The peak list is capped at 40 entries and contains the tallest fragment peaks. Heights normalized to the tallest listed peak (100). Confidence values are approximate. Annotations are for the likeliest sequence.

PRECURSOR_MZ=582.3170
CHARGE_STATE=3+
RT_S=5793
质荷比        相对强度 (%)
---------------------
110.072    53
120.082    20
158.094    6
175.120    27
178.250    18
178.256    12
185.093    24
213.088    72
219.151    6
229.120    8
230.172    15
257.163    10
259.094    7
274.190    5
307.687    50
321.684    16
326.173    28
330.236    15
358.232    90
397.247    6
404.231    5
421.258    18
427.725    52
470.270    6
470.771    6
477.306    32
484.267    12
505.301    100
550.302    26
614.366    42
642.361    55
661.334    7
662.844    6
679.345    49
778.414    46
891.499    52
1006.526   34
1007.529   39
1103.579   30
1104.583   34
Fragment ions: 110.072 -> imm(H) | 120.082 -> imm(F) | 158.094 -> y1-NH3 | 175.120 -> y1 | 185.093 -> internal PD-CO | 213.088 -> internal PD | 229.120 -> internal DL | 230.172 -> cleaved tag | 257.163 -> y2-NH3 | 259.094 -> internal EE | 274.190 -> y2 | 321.684 -> b3++ | 326.173 -> internal PDL | 330.236 -> a1 | 358.232 -> b1 | 404.231 -> y3-NH3 | 421.258 -> y3 | 427.725 -> b5++ | 477.306 -> a2 | 484.267 -> b6++ | 505.301 -> b2 | 550.302 -> y4 | 614.366 -> a3 | 642.361 -> b3 | 661.334 -> y5-H2O | 662.844 -> b9++ | 679.345 -> y5 | 778.414 -> y6 | 891.499 -> y7 | 1006.526 -> y8 | 1007.529 -> y8 isotope | 1103.579 -> y9 | 1104.583 -> y9 isotope
Call: (tmt)-QFHPDLVEEFVR, probability 0.99
Elemental formula: C78[13C]4H122N19[15N]O22
Error: +8.3 ppm
Protein match: Metal dependent phosphohydrolase (Dhaf_4405, B8FVK8)
Location: 172-183
Precursor neutral mass: 1743.929 Da

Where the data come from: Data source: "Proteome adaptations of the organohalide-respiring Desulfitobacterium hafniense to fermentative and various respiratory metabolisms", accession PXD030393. Derived from Desulfitobacterium hafniense DCB-2. Recorded for this sample: strain: DCB-2; material: cells; extract: OFF-Gel peptide fraction; fraction: 03. The digest was prepared with trypsin. MS2 spectra: HCD, acquired on Orbitrap Fusion Lumos.